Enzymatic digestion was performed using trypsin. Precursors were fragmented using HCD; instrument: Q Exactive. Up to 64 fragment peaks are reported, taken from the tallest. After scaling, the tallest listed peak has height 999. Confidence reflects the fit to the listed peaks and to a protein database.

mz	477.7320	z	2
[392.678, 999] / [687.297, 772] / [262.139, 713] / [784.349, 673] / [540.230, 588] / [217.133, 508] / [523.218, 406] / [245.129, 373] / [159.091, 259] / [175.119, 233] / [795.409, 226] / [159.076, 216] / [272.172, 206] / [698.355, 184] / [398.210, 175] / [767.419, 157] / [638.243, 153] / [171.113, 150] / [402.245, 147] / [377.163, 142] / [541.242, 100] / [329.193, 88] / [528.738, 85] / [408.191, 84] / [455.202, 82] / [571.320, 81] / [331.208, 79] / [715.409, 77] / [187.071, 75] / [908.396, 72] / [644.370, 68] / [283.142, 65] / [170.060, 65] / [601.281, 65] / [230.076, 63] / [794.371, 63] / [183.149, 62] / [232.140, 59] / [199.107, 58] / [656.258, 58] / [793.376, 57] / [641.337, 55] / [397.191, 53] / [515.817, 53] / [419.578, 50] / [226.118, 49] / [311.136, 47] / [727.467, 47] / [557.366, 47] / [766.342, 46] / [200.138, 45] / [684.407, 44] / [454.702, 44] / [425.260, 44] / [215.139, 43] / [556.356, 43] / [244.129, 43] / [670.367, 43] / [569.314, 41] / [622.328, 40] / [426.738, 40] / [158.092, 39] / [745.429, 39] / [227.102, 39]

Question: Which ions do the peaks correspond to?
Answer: 392.68 is y6++, 687.30 is y5, 262.14 is y2, 784.35 is y6, 540.23 is y4, 217.13 is internal PF-CO, 523.22 is internal PFYD, 245.13 is internal PF, 638.24 is internal PFYDD, 171.11 is b2, 377.16 is y3, 408.19 is internal PFY, 283.14 is internal FY-CO, 311.14 is internal FY, 766.34 is y6-H2O, 244.13 is y2-H2O

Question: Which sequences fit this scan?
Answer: GIPFYDDK (99%)

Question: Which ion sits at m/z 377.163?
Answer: Ion: y3. m/z: 377.163. Corresponds to the last 3 residues (DDK), charge 1+.

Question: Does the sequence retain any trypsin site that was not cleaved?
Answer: None were missed.

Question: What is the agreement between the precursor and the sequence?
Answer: By calculation the m/z is 477.7320, which means an error of 0.0 ppm.